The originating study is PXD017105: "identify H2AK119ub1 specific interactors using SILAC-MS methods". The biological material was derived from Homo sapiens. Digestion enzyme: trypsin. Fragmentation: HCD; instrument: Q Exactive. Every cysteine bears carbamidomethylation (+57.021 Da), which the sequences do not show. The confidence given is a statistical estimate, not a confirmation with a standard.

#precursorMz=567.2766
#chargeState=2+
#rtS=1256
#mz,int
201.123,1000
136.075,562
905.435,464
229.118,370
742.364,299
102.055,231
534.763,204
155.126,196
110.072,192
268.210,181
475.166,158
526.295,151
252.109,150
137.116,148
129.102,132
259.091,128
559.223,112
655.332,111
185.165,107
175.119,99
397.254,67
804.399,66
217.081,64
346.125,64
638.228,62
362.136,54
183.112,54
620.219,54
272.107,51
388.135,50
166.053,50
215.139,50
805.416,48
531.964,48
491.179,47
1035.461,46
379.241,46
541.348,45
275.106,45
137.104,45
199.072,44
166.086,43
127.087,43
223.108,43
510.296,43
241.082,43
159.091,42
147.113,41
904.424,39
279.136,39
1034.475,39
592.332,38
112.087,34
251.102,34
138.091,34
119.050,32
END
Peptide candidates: {"VEYSEEELK(+8.01)": "near certain, 99%"}
Modified residues: a heavy SILAC label on K9
Elemental formula: C43[13C]6H76N8[15N]2O20
Mass error: +0.6 ppm
Backbone bonds with an ion: 8 of 8
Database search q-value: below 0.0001
Species: Homo sapiens
Order not fixed by the main ion series: none
Ion assignments: 201.12 = a(2); 136.08 = imm Y; 905.44 = y(7); 229.12 = b(2); 742.36 = y(6); 102.06 = imm E; 155.13 = y(1); 268.21 = y(2); 475.17 = int. SEEE; 526.30 = y(4); 137.12 = y(1)-H2O; 259.09 = int. EE; 655.33 = y(5); 397.25 = y(3); 217.08 = int. SE; 346.13 = int. SEE; 388.14 = int. EEE; 379.24 = y(3)-H2O; 199.07 = int. SE-H2O; 223.11 = int. YS-CO; 241.08 = int. EE-H2O; 1034.48 = y(8); 251.10 = int. YS